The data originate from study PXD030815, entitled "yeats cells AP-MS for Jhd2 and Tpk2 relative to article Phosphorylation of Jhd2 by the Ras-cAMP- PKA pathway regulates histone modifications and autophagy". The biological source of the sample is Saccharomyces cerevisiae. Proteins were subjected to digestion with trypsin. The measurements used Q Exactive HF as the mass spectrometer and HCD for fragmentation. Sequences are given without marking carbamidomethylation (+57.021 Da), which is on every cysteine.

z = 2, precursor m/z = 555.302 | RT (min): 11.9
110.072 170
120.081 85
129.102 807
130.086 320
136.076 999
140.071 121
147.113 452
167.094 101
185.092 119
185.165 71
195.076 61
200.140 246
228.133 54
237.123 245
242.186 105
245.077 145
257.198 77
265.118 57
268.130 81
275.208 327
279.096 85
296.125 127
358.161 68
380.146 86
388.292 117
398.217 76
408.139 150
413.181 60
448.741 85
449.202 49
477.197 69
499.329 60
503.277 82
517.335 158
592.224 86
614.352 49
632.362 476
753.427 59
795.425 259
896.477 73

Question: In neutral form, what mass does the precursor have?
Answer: 1108.589 Da, the result of (m/z minus 1.00728) times 2.

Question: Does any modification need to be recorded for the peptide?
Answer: No modification to report.

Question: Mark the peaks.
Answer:
147.11 → y1 +K
503.28 → y4 +ENL
753.43 → y6 +HL
228.13 → b2 +NI
129.10 → y1-H2O
130.09 → y1-NH3
242.19 → y2-H2O
200.14 → a2
110.07 → Imm-H

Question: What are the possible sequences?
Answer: NIEHLENLK - 0.99

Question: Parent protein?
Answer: D-serine dehydratase (DSD1, P53095), residues 140 to 148.

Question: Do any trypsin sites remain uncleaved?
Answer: Count: 0.